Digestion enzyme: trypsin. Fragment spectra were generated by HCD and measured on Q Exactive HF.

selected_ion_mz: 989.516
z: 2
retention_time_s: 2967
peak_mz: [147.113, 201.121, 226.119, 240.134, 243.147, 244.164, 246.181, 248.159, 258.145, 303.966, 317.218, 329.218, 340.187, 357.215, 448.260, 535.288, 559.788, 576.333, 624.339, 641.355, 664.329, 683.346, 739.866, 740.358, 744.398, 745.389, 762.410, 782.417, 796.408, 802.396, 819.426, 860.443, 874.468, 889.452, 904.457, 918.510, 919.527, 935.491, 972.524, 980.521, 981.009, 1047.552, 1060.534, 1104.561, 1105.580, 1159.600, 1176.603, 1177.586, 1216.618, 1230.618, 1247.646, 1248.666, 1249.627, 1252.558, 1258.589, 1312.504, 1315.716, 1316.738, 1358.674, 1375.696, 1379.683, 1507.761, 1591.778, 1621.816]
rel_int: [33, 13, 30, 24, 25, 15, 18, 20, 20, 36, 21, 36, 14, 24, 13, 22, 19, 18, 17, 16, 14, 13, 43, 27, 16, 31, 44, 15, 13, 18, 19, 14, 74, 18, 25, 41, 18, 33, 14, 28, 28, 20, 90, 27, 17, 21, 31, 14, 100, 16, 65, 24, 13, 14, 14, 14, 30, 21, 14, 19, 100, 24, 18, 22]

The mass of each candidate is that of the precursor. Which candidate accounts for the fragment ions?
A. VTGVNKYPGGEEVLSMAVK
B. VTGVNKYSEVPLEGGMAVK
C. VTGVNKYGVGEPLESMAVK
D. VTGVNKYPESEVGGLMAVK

VTGVNKYGVGEPLESMAVK, choice C. Matched fragment ions of the b and y series: 14 for A, 13 for B, 21 for C and 13 for D.

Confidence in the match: high
Labelled peaks: 147.11 is y1+; 201.12 is b2+; 240.13 is b3-H2O+; 246.18 is y2+; 258.15 is b3+; 317.22 is y3+; 329.22 is a4+; 340.19 is int EPL; 357.22 is b4+; 448.26 is y4+; 535.29 is y5+; 664.33 is y6+; 744.40 is b7-H2O+; 745.39 is b7-NH3+; 762.41 is b7+; 802.40 is b8-NH3+; 819.43 is b8+; 874.47 is y8+; 889.45 is y17++; 918.51 is b9+; 980.52 is p-H2O++; 981.01 is p-NH3++; 1060.53 is y10+; 1104.56 is b11+; 1159.60 is y11+; 1216.62 is y12+; 1379.68 is y13+; 1507.76 is y14+; 1621.82 is y15+